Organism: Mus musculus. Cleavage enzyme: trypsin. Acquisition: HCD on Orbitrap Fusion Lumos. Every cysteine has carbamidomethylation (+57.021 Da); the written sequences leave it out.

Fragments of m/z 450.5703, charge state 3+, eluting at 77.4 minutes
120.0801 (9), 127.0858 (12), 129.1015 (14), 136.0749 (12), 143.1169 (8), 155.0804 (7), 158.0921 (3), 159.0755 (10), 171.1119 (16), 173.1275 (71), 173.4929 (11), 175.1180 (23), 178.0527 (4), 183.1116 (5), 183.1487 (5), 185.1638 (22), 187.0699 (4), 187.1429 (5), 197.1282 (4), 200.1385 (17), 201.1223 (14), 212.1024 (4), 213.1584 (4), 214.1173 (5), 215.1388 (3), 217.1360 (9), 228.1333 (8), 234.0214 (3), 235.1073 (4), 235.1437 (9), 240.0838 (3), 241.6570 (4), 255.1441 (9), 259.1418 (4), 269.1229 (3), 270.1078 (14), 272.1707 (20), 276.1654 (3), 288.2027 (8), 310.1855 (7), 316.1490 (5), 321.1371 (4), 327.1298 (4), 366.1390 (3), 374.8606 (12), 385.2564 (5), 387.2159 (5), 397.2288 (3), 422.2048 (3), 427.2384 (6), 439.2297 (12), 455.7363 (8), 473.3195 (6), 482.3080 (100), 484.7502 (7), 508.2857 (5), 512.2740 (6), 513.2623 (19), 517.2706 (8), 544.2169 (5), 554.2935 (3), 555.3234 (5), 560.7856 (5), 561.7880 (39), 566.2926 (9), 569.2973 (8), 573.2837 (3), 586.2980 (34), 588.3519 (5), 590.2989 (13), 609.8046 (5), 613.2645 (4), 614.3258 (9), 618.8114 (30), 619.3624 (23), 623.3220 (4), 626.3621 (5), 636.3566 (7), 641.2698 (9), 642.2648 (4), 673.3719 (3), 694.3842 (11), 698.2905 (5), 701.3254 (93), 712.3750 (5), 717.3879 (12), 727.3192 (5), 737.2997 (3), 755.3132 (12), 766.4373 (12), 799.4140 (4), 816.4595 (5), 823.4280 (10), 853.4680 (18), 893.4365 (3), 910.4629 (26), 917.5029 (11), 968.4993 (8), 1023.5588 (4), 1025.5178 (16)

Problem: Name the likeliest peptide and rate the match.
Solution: {"LGGPGDSFHPLPR": "99%"}

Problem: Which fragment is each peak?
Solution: imm F (120.0801), a2 (143.1169), y1-NH3 (158.0921), b2 (171.1119), y1 (175.1180), a3 (200.1385), int(GGP) (212.1024), b3 (228.1333), y4(2+) (241.6570), y2-NH3 (255.1441), int(GGPG) (269.1229), int(PGD) (270.1078), y2 (272.1707), y5(2+) (310.1855), int(GPGD) (327.1298), y10(3+) (374.8606), y3 (385.2564), y7(2+) (427.2384), y4 (482.3080), y8(2+) (484.7502), y9(2+) (513.2623), y10(2+) (561.7880), y11(2+) (590.2989), y12-H2O(2+) (609.8046), y12(2+) (618.8114), y5 (619.3624), int(PGDSFH) (641.2698), y6 (766.4373), y7 (853.4680), y8 (968.4993), y9 (1025.5178)